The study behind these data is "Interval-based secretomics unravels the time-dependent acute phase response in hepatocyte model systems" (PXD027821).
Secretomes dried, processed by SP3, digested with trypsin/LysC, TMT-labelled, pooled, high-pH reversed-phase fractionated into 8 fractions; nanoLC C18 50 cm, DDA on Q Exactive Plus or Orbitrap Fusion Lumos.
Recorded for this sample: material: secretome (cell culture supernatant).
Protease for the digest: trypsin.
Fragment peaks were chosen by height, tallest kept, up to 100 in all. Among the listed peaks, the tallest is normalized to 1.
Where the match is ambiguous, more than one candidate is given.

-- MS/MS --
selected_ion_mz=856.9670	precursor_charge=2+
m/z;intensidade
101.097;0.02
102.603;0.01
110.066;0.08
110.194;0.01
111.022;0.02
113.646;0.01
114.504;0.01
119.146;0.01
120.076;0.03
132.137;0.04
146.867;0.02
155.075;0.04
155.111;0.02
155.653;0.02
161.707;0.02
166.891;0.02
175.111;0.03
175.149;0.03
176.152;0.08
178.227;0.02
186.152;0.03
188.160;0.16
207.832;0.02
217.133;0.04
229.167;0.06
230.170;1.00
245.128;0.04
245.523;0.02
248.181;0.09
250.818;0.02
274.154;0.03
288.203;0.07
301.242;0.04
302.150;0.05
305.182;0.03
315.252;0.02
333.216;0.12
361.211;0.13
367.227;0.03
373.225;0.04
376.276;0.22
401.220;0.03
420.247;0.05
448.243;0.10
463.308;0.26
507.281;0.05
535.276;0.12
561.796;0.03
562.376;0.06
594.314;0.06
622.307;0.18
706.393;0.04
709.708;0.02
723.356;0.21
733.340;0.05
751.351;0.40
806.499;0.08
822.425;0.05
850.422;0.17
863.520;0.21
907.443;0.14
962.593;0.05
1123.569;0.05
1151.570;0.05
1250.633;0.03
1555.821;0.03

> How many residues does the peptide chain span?
The peptide has 12 residues.

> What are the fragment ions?
217.133 → PF-CO internal
230.170 → cleaved tag
245.128 → PF internal
302.150 → GPF internal
333.216 → a1
361.211 → b1
376.276 → y1
401.220 → VGPF internal
420.247 → a2
448.243 → b2
463.308 → y2
507.281 → a3
535.276 → b3
562.376 → y3
594.314 → a4
622.307 → b4
723.356 → a5
733.340 → b5-H2O
751.351 → b5
806.499 → y5
822.425 → a6
850.422 → b6
863.520 → y6
907.443 → b7
962.593 → y7
1123.569 → a9
1151.570 → b9
1250.633 → b10

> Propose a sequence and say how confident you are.
[+229.1629]-MSSSEVGPFVSK[+229.1629] (confidence 99%)

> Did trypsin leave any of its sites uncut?
None were missed.

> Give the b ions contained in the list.
b1, b2, b3, b4, b5, b6, b7, b9 and b10.